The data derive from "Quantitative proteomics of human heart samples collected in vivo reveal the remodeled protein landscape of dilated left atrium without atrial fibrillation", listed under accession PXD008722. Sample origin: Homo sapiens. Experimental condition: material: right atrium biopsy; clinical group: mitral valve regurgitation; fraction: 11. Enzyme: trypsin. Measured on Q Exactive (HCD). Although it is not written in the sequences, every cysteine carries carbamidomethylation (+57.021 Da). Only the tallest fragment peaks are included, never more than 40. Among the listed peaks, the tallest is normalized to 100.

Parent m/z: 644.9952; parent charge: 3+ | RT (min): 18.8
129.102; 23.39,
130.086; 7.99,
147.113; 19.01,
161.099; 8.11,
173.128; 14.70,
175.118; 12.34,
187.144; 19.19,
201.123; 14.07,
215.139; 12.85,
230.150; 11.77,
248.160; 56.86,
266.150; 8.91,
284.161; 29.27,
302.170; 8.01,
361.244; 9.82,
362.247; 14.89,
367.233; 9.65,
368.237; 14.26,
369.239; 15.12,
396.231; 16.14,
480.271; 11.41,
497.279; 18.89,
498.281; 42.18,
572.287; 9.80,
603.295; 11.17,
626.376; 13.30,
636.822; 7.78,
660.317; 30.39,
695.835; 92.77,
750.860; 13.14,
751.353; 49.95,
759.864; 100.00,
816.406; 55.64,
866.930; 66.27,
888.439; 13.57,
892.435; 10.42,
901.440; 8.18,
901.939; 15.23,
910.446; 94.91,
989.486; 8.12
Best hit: ISTLQANSQTQDESVRR - secure, 99%
PTMs: none | Molecular formula: C77H133N27O31 | Mass error: -1.2 ppm | Share of listed intensity explained: 65% | Backbone bonds with an ion: 8 of 16 | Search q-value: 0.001 | Source protein: FH1/FH2 domain-containing protein 3 (FHOD3, Q2V2M9) | Taxon: Homo sapiens | Neutral mass: 1931.964 Da | Order not shown by the fragments: S8-R16
Labelled peaks:
173.13 a2
175.12 y1
187.14 internal-TL-28
201.12 b2
215.14 internal-TL
284.16 b3-18
302.17 b3
603.30 y10^2
660.32 y11^2
695.84 y12^2
750.86 y13-18^2
751.35 y13-17^2
759.86 y13^2
816.41 y14^2
866.93 y15^2
901.44 y16-18^2
901.94 y16-17^2
910.45 y16^2